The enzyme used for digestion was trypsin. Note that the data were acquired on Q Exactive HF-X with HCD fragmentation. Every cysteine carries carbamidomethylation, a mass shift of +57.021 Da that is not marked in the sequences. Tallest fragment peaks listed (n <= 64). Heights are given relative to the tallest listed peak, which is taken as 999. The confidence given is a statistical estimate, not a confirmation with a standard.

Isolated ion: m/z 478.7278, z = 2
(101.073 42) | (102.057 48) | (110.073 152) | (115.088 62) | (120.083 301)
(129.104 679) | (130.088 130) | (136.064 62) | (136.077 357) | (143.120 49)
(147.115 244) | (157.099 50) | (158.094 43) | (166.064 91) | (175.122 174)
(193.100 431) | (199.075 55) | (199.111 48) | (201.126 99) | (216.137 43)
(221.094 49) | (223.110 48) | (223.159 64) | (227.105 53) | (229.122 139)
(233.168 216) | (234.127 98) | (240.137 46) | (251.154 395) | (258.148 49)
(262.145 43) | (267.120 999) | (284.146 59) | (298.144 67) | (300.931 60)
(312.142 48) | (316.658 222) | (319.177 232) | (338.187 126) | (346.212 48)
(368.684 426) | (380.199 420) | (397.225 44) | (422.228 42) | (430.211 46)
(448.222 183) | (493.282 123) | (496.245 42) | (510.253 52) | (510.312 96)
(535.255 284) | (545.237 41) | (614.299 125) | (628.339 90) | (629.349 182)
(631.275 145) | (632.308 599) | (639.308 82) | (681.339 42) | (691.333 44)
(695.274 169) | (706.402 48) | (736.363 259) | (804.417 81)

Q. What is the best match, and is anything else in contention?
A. GYPEAYEK - probable, 95%

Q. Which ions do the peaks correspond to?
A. 102.06 [imm. E]; 129.10 [y1-H2O]; 130.09 [y1-NH3]; 136.08 [imm. Y]; 147.12 [y1]; 193.10 [a2]; 221.09 [b2]; 258.15 [y2-H2O]; 298.14 [PEA internal]; 368.68 [y6^2]; 639.31 [y5]; 736.36 [y6]